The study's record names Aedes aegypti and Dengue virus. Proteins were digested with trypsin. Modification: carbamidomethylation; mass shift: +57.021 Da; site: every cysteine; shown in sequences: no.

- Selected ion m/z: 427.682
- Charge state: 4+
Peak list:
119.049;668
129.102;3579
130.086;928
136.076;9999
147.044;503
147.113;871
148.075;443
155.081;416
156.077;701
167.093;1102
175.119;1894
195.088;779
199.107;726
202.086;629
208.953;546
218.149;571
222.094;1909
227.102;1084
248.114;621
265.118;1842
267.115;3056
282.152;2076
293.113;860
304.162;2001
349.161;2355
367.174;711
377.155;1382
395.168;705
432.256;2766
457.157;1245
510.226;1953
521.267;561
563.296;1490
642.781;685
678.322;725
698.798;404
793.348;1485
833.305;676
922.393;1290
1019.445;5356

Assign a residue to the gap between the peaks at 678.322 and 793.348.
The distance between the peaks is 115.026, which fits the residue mass of aspartate (D), 115.027.

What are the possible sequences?
MYEAGHPEDDMKER
Confidence: almost certain
Next best: none close

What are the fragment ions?
175.119 [y1], 304.162 [y2], 432.256 [y3], 563.296 [y4], 282.152 [y4++], 678.322 [y5], 793.348 [y6], 265.118 [y6+++], 922.393 [y7], 1019.445 [y8], 510.226 [y8++], 642.781 [y11++], 698.798 [y12-NH3++], 267.115 [a2], 167.093 [GH-CO internal], 195.088 [GH internal], 199.107 [PE-CO internal], 227.102 [PE internal], 293.113 [YE internal], 395.168 [EAGH internal], 457.157 [PEDD internal], 136.076 [imm Y]